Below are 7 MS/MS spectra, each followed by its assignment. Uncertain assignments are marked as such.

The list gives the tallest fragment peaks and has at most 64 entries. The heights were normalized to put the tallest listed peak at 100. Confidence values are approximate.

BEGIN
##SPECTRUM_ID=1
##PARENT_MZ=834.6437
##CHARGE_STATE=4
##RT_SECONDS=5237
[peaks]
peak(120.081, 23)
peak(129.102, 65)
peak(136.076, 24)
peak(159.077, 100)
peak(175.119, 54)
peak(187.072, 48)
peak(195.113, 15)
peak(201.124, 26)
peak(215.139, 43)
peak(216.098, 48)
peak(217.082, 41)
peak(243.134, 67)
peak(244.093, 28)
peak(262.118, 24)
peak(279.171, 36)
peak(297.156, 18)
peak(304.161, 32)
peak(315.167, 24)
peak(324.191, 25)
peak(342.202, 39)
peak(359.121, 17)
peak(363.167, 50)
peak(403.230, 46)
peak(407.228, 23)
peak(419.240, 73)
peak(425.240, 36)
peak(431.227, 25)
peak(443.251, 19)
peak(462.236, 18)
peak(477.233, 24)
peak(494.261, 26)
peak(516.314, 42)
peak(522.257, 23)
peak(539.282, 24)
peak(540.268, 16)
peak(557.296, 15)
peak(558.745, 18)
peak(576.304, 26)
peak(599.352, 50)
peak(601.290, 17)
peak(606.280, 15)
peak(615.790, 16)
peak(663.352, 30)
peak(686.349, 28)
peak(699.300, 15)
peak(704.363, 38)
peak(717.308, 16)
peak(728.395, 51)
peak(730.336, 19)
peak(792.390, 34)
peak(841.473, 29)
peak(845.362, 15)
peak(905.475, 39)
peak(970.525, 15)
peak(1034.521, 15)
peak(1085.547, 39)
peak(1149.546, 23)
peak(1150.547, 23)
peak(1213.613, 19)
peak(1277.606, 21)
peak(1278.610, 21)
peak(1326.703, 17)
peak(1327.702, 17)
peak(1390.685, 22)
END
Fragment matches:
m/z 175.119: y1
m/z 304.161: y2
m/z 403.230: y3
m/z 516.314: y4
m/z 663.352: y5
m/z 792.390: y6
m/z 905.475: y7
m/z 1034.521: y8
m/z 1149.546: y9
m/z 1277.606: y10
m/z 1390.685: y11
m/z 187.072: b2
m/z 244.093: b3
m/z 359.121: b4
m/z 730.336: b7
m/z 558.745: b10(2+)
m/z 845.362: b15(2+)
m/z 599.352: y5-CH4SO
m/z 728.395: y6-CH4SO
m/z 841.473: y7-CH4SO
m/z 970.525: y8-CH4SO
m/z 1085.547: y9-CH4SO
m/z 1213.613: y10-CH4SO
m/z 606.280: b11-H2O(2+)
m/z 159.077: a2
m/z 216.098: a3
m/z 324.191: int LVE-H2O
m/z 342.202: int LVE
m/z 1150.547: y9 M+1
m/z 1278.610: y10 M+1
Top hit: DAGDKDKEQELSEEDKQLQDELEM[Oxidation]LVER
Probability correct: 0.99
Modifications: oxidation on M24
Monoisotopic mass: 3334.5358 Da
Organism: Homo sapiens

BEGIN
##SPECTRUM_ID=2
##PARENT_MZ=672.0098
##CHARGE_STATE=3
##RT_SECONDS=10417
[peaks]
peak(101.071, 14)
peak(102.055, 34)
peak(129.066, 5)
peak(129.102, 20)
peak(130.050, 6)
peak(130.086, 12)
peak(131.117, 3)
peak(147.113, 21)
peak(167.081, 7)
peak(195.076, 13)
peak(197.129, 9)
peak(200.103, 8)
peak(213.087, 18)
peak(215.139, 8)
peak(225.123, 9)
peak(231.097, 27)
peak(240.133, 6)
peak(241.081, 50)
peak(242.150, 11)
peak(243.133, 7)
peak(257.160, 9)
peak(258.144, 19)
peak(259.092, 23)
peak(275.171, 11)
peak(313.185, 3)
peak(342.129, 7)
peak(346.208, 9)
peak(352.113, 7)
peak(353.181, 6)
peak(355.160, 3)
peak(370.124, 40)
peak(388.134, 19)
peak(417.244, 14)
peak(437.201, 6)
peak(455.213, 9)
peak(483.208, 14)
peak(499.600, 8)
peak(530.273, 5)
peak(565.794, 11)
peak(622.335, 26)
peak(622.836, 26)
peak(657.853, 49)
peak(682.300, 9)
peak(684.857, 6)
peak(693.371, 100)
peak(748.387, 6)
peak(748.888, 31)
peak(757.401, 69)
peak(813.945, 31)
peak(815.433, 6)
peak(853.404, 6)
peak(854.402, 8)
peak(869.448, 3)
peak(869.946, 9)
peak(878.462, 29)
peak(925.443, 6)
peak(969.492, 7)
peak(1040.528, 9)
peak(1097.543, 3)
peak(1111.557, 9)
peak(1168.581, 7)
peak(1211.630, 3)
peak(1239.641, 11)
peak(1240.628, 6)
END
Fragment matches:
m/z 147.113: y1
m/z 275.171: y2
m/z 346.208: y3
m/z 417.244: y4
m/z 530.273: y9(2+)
m/z 565.794: y10(2+)
m/z 622.335: y11(2+)
m/z 657.853: y12(2+)
m/z 693.371: y13(2+)
m/z 757.401: y14(2+)
m/z 813.945: y15(2+)
m/z 878.462: y16(2+)
m/z 259.092: b2
m/z 388.134: b3
m/z 129.102: y1-H2O
m/z 130.086: y1-NH3
m/z 257.160: y2-H2O
m/z 258.144: y2-NH3
m/z 684.857: y13-NH3(2+)
m/z 748.888: y14-NH3(2+)
m/z 869.946: y16-NH3(2+)
m/z 241.081: b2-H2O
m/z 370.124: b3-H2O
m/z 483.208: b4-H2O
m/z 682.300: b6-H2O
m/z 925.443: b17-H2O(2+)
m/z 102.055: a1
m/z 231.097: a2
m/z 200.103: int QA
m/z 215.139: int EL-CO
m/z 225.123: int EL-H2O
m/z 242.150: int LQ
m/z 243.133: int EL
m/z 313.185: int LQA
m/z 101.071: Imm-Q
m/z 622.836: y11(2+) M+1
Top hit: EEELQAALARVEEEAAQK
Probability correct: 0.99
Modifications: none
Monoisotopic mass: 2013.0015 Da
Organism: Homo sapiens

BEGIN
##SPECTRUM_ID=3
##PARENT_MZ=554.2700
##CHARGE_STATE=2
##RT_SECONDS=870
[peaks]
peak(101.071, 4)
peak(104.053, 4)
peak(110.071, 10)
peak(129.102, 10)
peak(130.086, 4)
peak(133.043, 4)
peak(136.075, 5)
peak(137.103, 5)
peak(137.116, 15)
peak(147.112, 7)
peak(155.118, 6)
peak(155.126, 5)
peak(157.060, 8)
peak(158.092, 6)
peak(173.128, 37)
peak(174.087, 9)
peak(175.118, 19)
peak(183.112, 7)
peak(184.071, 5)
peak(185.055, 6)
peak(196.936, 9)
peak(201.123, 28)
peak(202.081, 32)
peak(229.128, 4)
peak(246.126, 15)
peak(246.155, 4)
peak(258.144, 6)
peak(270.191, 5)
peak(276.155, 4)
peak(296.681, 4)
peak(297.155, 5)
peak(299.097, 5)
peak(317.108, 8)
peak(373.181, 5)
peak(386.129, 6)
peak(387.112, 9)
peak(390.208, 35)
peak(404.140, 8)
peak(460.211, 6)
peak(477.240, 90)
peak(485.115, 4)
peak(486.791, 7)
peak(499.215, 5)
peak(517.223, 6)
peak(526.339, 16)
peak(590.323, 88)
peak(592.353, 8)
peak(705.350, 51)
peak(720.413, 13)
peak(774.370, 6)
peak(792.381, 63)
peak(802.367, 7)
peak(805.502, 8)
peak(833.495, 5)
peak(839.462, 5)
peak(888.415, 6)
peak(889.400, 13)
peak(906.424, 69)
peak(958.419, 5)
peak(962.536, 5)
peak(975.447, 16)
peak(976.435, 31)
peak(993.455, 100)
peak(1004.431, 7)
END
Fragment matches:
m/z 175.118: y1
m/z 246.155: y2
m/z 390.208: y4
m/z 477.240: y5
m/z 590.323: y6
m/z 705.350: y7
m/z 792.381: y8
m/z 906.424: y9
m/z 993.455: y10
m/z 201.123: b2
m/z 517.223: b5
m/z 158.092: y1-NH3
m/z 229.128: y2-NH3
m/z 373.181: y4-NH3
m/z 460.211: y5-NH3
m/z 888.415: y9-H2O
m/z 889.400: y9-NH3
m/z 975.447: y10-H2O
m/z 976.435: y10-NH3
m/z 183.112: b2-H2O
m/z 297.155: b3-H2O
m/z 499.215: b5-H2O
m/z 173.128: a2
m/z 174.087: int SN-CO
m/z 184.071: int SN-H2O
m/z 202.081: int SN
m/z 258.144: int LSG
m/z 299.097: int NSD-H2O
m/z 317.108: int NSD
m/z 404.140: int SNSD
Top hit: ISNSDLSGSAR with an M+1 precursor
Probability correct: 0.90
Modifications: none
Monoisotopic mass: 1105.5364 Da
Organism: Homo sapiens

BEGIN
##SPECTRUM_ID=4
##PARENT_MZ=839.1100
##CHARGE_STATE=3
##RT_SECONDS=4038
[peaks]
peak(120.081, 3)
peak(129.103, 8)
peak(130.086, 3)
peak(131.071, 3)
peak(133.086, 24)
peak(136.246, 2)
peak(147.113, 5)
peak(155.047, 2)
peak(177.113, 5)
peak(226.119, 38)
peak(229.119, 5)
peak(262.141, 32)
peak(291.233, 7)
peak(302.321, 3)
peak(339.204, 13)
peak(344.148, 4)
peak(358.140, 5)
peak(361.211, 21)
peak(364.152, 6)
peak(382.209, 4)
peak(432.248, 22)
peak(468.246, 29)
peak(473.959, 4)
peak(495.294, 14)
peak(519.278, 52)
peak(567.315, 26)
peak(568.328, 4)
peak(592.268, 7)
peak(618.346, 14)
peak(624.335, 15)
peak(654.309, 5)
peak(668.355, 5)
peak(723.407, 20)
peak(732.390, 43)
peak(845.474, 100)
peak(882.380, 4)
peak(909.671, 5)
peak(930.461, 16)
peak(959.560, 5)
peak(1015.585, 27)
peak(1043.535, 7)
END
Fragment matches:
m/z 147.113: y1
m/z 262.141: y2
m/z 361.211: y3
m/z 432.248: y4
m/z 519.278: y5
m/z 618.346: y6
m/z 732.390: y7
m/z 845.474: y8
m/z 1015.585: y10
m/z 382.209: b4
m/z 495.294: b5
m/z 624.335: b6
m/z 723.407: b7
m/z 130.086: y1-NH3
m/z 129.103: a2
m/z 226.119: int PQ
m/z 229.119: int EV
m/z 339.204: int PQI
m/z 344.148: int DID
m/z 364.152: int TFD
m/z 468.246: int PQIE
m/z 567.315: int PQIEV
m/z 120.081: Imm-F
Top hit: GVPQIEVTFDIDANGILNVSAVDK with an M+1 precursor
Probability correct: 0.85
Other possibilities: something unlisted (0.15)
Modifications: none
Monoisotopic mass: 2513.3013 Da
Organism: Homo sapiens

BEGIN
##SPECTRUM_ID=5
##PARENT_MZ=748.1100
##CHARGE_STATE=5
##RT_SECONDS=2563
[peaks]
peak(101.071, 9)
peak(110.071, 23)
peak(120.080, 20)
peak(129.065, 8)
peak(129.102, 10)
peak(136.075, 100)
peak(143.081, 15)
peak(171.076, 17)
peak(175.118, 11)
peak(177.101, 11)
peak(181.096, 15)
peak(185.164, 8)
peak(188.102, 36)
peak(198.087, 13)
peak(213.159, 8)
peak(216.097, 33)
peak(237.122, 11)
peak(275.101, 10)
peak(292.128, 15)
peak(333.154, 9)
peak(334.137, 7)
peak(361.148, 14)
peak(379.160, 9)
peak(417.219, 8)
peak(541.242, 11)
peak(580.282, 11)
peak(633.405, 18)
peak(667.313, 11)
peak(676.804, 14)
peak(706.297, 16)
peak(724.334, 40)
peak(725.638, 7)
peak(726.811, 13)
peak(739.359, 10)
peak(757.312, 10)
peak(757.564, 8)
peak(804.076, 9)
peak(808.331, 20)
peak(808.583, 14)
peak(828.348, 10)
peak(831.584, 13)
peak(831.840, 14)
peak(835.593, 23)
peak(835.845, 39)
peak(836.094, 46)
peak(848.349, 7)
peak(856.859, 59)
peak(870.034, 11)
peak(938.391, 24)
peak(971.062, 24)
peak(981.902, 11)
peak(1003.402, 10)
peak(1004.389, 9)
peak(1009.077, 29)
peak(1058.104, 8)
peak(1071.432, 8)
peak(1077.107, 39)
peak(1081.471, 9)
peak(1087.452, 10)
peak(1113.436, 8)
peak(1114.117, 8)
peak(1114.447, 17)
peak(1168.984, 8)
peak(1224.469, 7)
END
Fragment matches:
m/z 175.118: y1
m/z 417.219: y4
m/z 580.282: y5
m/z 667.313: y6
m/z 724.334: y7
m/z 1081.471: y10
m/z 541.242: y10(2+)
m/z 676.804: y12(2+)
m/z 828.348: y15(2+)
m/z 856.859: y16(2+)
m/z 938.391: y17(2+)
m/z 981.902: y18(2+)
m/z 706.297: y20(3+)
m/z 1087.452: y21(2+)
m/z 1168.984: y22(2+)
m/z 870.034: y24(3+)
m/z 971.062: y27(3+)
m/z 1009.077: y28(3+)
m/z 1058.104: y29(3+)
m/z 1077.107: y30(3+)
m/z 216.097: b2
m/z 379.160: b3
m/z 848.349: y16-NH3(2+)
m/z 198.087: b2-H2O
m/z 361.148: b3-H2O
m/z 1003.402: b18-H2O(2+)
m/z 188.102: a2
m/z 292.128: int YQ
m/z 333.154: int QGF
m/z 101.071: Imm-Q
m/z 110.071: Imm-H
m/z 120.080: Imm-F
m/z 136.075: Imm-Y
Top hit: NTYQGFNGMDRDYGPGSYGGMDRDYGHGSYGGQR with an M+1 precursor
Probability correct: 0.60
Other possibilities: NTYQGFN[Deamidated]GMDRDYGPGSYGGMDRDYGHGSYGGQR (0.25)
Organism: Homo sapiens

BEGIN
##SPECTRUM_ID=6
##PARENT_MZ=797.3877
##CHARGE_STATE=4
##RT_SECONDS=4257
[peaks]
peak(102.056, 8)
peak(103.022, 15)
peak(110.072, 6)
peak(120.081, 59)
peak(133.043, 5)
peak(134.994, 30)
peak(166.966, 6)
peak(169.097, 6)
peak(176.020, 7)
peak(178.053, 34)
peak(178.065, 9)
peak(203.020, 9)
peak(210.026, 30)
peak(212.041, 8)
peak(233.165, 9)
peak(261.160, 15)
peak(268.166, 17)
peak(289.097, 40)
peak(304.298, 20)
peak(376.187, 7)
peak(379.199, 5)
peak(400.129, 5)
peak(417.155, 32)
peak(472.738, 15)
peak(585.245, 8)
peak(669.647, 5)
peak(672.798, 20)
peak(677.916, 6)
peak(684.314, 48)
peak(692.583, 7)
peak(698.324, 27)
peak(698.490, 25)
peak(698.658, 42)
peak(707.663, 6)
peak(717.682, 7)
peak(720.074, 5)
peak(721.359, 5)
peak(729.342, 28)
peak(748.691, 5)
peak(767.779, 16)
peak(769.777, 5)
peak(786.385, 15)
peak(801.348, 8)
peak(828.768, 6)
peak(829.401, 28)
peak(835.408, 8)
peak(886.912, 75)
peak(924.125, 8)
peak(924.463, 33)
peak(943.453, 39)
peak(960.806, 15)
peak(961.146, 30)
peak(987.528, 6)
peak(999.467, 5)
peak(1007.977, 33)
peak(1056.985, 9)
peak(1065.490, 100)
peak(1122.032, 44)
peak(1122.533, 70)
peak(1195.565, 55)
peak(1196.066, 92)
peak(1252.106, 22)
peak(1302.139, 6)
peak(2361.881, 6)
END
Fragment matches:
m/z 801.348: y7
m/z 672.798: y12(2+)
m/z 729.342: y13(2+)
m/z 829.401: y15(2+)
m/z 886.912: y16(2+)
m/z 943.453: y17(2+)
m/z 1007.977: y18(2+)
m/z 1065.490: y19(2+)
m/z 1122.032: y20(2+)
m/z 1195.565: y21(2+)
m/z 1252.106: y22(2+)
m/z 924.125: y25(3+)
m/z 289.097: b2
m/z 417.155: b3
m/z 585.245: b5
m/z 684.314: b6
m/z 999.467: y18-NH3(2+)
m/z 1056.985: y19-NH3(2+)
m/z 400.129: b3-NH3
m/z 133.043: a1
m/z 169.097: int PA
m/z 233.165: int IF-CO
m/z 261.160: int IF
m/z 268.166: int PAV
m/z 376.187: int FID
m/z 102.056: Imm-E
m/z 110.072: Imm-H
m/z 120.081: Imm-F
m/z 1122.533: y20(2+) M+1
m/z 1196.066: y21(2+) M+1
Top hit: C[Carbamidomethyl]QQPAVIFIDEIDSLLSQRGDGEHESSR
Probability correct: 0.99
Modifications: carbamidomethylation on C1
Monoisotopic mass: 3185.5048 Da
Organism: Homo sapiens

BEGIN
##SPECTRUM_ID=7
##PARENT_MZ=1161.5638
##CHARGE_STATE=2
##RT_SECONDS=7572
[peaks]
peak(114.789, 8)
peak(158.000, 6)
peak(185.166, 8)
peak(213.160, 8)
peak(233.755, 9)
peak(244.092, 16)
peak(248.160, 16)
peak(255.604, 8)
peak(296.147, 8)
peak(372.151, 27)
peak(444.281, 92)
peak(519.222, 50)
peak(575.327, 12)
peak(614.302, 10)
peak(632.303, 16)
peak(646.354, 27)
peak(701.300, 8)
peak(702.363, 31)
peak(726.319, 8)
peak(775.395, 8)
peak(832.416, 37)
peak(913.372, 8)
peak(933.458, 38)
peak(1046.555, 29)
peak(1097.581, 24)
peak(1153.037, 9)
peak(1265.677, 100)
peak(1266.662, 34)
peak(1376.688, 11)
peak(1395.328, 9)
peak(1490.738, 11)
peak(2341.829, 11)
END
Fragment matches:
m/z 248.160: y2
m/z 444.281: y4
m/z 575.327: y5
m/z 646.354: y6
m/z 775.395: y7
m/z 832.416: y8
m/z 933.458: y9
m/z 1046.555: y10
m/z 1490.738: y14
m/z 213.160: b2
m/z 185.166: a2
m/z 1153.037: parent-NH3(2+)
Top hit: VLEGNTM[Oxidation]ADESLITGEAMPVTK
Probability correct: 0.90
Modifications: oxidation on M7
Monoisotopic mass: 2321.1131 Da
Organism: Homo sapiens

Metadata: organism=Homo sapiens. Digest: trypsin. Fragmentation was carried out by HCD.